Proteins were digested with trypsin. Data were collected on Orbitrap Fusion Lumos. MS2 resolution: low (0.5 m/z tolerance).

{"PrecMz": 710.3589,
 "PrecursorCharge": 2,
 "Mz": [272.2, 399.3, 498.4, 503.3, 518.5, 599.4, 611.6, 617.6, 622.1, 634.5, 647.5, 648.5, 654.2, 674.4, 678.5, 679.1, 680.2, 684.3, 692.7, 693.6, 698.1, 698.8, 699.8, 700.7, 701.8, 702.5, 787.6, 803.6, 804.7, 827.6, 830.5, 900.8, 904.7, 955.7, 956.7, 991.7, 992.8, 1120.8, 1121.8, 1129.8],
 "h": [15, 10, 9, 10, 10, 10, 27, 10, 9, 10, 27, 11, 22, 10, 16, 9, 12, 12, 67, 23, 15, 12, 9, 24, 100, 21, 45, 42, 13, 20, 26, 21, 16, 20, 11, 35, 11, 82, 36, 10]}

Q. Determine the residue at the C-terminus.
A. Lysine, i.e. K.

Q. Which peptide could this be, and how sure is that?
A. WIESTGVENIGSK, probability 99%

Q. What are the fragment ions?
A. 518.5 = y5 | 647.5 = y6 | 803.6 = y8 | 904.7 = y9 | 991.7 = y10 | 1120.8 = y11 | 674.4 = b6 | 1129.8 = b10 | 498.4 = b4-H2O | 599.4 = b5-H2O | 272.2 = a2 | 617.6 = b5 or y12^2 | 701.8 = p-H2O^2 | 648.5 = y6 M+1 | 804.7 = y8 M+1 | 992.8 = y10 M+1 | 1121.8 = y11 M+1

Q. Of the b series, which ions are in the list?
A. b6 and b10.